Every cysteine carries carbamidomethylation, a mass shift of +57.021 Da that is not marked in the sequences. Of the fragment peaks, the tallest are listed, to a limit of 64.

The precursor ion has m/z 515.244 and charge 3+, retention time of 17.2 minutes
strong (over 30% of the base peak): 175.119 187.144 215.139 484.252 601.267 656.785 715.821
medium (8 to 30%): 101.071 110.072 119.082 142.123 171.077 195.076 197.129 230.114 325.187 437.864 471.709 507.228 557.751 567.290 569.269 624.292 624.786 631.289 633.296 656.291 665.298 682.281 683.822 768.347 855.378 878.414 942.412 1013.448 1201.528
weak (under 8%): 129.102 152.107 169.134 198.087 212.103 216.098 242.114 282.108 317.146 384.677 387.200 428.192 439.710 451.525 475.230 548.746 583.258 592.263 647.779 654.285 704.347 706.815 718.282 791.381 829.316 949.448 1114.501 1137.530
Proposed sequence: ITQSTASSHM[Oxidation]PPDR
Probability correct: 99%
Lower-ranked matches: none
Matched intensity: 81%; From protein: 2'-5'-oligoadenylate synthase 3 (Oas3, Q8VI93); Location: 433-446; Precursor neutral mass: 1542.710 Da
Annotated peaks: y1+ (175.119), y3+ (387.200), y4+ (484.252), y5+ (631.289), y6+ (768.347), y6++ (384.677), y7+ (855.378), y7++ (428.192), y8+ (942.412), y8++ (471.709), y9+ (1013.448), y9++ (507.228), y10+ (1114.501), y10++ (557.751), y11+ (1201.528), y11++ (601.267), y12++ (665.298), y13++ (715.821), b2+ (215.139), y5-CH4SO+ (567.290), y6-CH4SO+ (704.347), y7-CH4SO+ (791.381), y8-CH4SO+ (878.414), y8-CH4SO++ (439.710), y9-CH4SO+ (949.448), y9-CH4SO++ (475.230), y10-H2O++ (548.746), y11-CH4SO+ (1137.530), y11-CH4SO++ (569.269), y11-H2O++ (592.263), y12-CH4SO++ (633.296), y12-H2O++ (656.291), y12-NH3++ (656.785), y13-CH4SO++ (683.822), y13-H2O++ (706.815), b2-H2O+ (197.129), b3-H2O+ (325.187), a2+ (187.144), int(QS-H2O) (198.087), int(TQ-H2O) (212.103), int(QS) (216.098), int(TQ) (230.114), int(TQS) (317.146), imm(Q) (101.071), imm(H) (110.072)

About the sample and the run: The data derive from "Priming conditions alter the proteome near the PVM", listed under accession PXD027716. Source organism: Mus musculus. Sample conditions: strain: T. gondii ME49 expressing GFP and luciferase; material: bone marrow-derived dendritic cells; treatment: Toxoplasma gondii infection; time: 2 h post-infection. Protein cleavage by trypsin. Fragmentation by HCD; spectra measured on Q Exactive HF.